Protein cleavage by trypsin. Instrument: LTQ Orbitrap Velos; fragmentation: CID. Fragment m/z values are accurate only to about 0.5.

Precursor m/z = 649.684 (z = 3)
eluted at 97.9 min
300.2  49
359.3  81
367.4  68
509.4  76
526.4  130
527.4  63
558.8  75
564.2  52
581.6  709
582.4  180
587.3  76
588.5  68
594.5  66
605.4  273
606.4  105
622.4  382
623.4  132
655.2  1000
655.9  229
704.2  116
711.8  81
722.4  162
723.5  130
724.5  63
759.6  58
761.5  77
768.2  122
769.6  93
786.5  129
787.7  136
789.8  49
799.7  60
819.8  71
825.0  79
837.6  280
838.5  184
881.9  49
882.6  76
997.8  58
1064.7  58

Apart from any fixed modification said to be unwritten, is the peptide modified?
No.

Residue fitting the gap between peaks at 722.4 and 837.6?
Taking the difference yields 115.2, in agreement with aspartate (D), residue mass 115.0.

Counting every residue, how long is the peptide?
18 residues in total.

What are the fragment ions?
ion	m/z
b3	300.2
y3	367.4
b5-NH3	509.4
b5	526.4
y11^2	581.6
y5	594.5
b6-NH3	622.4
b6-NH3 isotope	623.4
y12^2	655.2
y13^2	711.8
y7	722.4
y14^2	768.2
b7-NH3	769.6
b7	786.5
b16^2	819.8
y8	837.6
y8 isotope	838.5
y10	1064.7

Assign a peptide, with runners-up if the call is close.
1. NANILIFPNLDAGNIGYK | 99%

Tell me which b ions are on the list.
b3, b5, b7 and b16.